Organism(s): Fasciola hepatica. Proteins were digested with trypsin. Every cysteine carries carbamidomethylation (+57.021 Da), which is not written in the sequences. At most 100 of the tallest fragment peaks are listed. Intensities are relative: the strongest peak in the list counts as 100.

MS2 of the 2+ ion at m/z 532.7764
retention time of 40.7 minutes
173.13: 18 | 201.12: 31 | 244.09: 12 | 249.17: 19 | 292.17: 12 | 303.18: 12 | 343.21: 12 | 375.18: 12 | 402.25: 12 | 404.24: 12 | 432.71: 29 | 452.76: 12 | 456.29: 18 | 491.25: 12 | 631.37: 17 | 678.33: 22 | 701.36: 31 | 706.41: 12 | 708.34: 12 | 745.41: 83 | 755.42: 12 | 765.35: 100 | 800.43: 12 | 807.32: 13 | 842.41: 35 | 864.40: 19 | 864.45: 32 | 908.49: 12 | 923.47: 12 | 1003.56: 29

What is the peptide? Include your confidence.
{"SLVSM(ox)EVQR": "95%"}

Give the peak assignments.
- a2, 173.13
- b2, 201.12
- y2, 303.18
- y7^2+, 432.71
- y5, 678.33
- y6-CH4SO, 701.36
- y6, 765.35
- y7-CH4SO, 800.43

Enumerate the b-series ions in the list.
b2.